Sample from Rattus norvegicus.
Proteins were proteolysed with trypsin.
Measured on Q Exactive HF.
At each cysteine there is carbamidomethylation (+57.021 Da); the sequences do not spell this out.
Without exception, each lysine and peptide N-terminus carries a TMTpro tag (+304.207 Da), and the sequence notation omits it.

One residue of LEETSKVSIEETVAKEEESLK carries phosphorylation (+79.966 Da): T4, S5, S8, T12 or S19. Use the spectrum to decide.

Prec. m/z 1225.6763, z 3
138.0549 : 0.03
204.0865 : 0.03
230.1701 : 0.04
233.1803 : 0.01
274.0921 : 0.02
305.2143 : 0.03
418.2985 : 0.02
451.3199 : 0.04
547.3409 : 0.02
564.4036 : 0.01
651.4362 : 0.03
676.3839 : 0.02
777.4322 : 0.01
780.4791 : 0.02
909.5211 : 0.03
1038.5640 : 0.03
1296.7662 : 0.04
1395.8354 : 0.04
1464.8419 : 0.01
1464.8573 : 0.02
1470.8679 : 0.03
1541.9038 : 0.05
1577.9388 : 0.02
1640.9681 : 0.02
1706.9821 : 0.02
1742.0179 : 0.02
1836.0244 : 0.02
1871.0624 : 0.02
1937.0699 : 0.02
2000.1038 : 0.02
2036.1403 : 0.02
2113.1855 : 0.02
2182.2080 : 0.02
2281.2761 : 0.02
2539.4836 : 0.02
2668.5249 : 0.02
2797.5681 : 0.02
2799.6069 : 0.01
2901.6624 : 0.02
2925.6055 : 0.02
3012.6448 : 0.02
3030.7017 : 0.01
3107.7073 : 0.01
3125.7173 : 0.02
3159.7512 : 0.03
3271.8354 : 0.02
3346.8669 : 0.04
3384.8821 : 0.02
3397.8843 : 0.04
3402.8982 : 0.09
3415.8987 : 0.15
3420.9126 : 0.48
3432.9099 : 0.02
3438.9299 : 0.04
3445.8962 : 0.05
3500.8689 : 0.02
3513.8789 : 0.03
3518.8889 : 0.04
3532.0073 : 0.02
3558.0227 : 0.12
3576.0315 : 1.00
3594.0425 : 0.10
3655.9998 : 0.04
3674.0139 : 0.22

The location is S8: LEETSKVS[Phospho]IEETVAKEEESLK. Putting the modification on S8 matches b6 at 1296.7662 and b7 at 1395.8354; putting it on S5 does not. Localization to S8 is in line with b4 at 777.4322, b6 at 1296.7662 and b7 at 1395.8354; localization to T4 is not. Placement on S8 fits y10 at 1742.0179, y11 at 1871.0624 and y13 at 2113.1855; placement on T12 does not.

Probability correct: 99%
Peak assignments:
305.2143: cleaved tag
418.2985: b1
451.3199: y1
547.3409: b2
564.4036: y2
651.4362: y3
676.3839: b3
777.4322: b4
780.4791: y4
909.5211: y5
1038.5640: y6
1296.7662: b6
1395.8354: b7
1464.8573: b8-H3PO4
1470.8679: y7
1541.9038: y8
1577.9388: b9-H3PO4
1640.9681: y9
1706.9821: b10-H3PO4
1742.0179: y10
1836.0244: b11-H3PO4
1871.0624: y11
1937.0699: b12-H3PO4
2000.1038: y12
2036.1403: b13-H3PO4
2113.1855: y13
2182.2080: y14-H3PO4
2281.2761: y15-H3PO4
2539.4836: b15-H3PO4
2668.5249: b16-H3PO4
2797.5681: b17-H3PO4
2901.6624: y18-H3PO4
3030.7017: y19-H3PO4
3159.7512: y20-H3PO4